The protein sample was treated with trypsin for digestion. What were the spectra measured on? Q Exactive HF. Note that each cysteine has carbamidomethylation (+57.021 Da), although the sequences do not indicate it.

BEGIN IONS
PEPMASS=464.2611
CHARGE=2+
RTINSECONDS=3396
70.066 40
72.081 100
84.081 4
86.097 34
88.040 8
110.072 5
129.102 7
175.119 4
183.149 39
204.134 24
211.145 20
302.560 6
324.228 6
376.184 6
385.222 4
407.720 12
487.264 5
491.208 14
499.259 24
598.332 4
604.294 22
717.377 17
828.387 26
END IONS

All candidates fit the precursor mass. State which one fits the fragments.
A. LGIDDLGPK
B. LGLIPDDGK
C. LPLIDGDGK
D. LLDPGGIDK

C - LPLIDGDGK. Per candidate, the matched b and y ions number 1 for A, 2 for B, 8 for C and 1 for D.

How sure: 99%
Marked peaks:
70.066 → Imm-P
84.081 → Imm-K-17
86.097 → Imm-L/I
88.040 → Imm-D
129.102 → y1-18
183.149 → a2
204.134 → y2
211.145 → b2
324.228 → b3
376.184 → y4
407.720 → y8^2
491.208 → y5
604.294 → y6
717.377 → y7